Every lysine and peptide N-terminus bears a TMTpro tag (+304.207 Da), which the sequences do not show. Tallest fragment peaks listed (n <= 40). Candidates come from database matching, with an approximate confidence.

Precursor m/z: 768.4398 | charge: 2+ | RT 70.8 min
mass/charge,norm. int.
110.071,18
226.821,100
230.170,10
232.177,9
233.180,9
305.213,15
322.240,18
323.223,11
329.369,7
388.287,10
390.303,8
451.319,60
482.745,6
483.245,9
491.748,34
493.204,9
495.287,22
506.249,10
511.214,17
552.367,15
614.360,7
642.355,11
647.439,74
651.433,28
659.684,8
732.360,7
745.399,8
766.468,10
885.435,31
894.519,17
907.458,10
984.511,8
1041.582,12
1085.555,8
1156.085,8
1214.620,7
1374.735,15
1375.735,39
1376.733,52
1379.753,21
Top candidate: W[+3.9949]FGADVTK (probable, 90%)
PTMs: oxidation to kynurenine on W1 | Molecular formula: C59[13C]14H112N12[15N]4O19 | Calculated monoisotopic mass: 1534.8641 Da | Intensity explained: 31% | Neutral mass: 1534.865 Da | Order not fixed by the main ion series: G3-A4
Peak identities: 305.213 -> intact tag | 451.319 -> y1 | 495.287 -> b1 | 552.367 -> y2 | 614.360 -> a2 | 642.355 -> b2 | 651.433 -> y3 | 766.468 -> y4 | 885.435 -> b5 | 894.519 -> y6 | 984.511 -> b6 | 1041.582 -> y7 | 1085.555 -> b7

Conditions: Peptides were produced with trypsin as the protease. Spectra were acquired on Orbitrap Fusion Lumos.